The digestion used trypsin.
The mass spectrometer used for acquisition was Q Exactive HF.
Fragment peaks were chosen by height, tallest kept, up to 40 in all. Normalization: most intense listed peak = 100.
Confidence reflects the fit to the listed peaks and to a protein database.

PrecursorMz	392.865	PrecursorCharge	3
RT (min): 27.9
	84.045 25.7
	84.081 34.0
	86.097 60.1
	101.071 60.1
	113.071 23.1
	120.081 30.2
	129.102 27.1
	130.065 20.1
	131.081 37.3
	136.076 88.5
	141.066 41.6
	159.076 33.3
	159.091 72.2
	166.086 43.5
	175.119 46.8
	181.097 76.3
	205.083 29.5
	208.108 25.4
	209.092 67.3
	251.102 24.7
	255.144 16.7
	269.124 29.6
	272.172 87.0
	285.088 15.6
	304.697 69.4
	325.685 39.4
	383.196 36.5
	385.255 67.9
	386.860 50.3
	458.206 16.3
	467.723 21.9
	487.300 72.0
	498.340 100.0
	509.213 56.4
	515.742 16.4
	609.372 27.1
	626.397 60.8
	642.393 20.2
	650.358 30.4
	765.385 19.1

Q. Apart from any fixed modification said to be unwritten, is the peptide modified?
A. No, none to report.

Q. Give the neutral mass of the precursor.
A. 1175.573 Da; that is (m/z − 1.00728) times 3.

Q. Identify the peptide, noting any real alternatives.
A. QPWDYSRPK - very high

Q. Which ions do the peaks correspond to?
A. {"84.05": "imm. Q-17", "84.08": "imm. K-17", "101.07": "a1", "129.10": "y1-18", "136.08": "imm. Y", "159.09": "imm. W", "208.11": "b2-18", "209.09": "b2-17", "325.69": "y5(2+)", "383.20": "y6(2+)", "386.86": "p-18(3+)", "458.21": "b7-18(2+)", "467.72": "y7-17(2+)", "487.30": "y4", "509.21": "b4-18", "515.74": "b8(2+)", "650.36": "y5", "765.39": "y6"}

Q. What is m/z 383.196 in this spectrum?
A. At m/z 383.196: y6(2+), corresponding to the last 6 residues (DYSRPK), charge 2+.

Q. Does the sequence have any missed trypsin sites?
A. It has none.

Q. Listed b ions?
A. b8.

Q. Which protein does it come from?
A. Large ribosomal subunit protein mL44 (MRPL44, Q2KIS2), residues 312 to 320.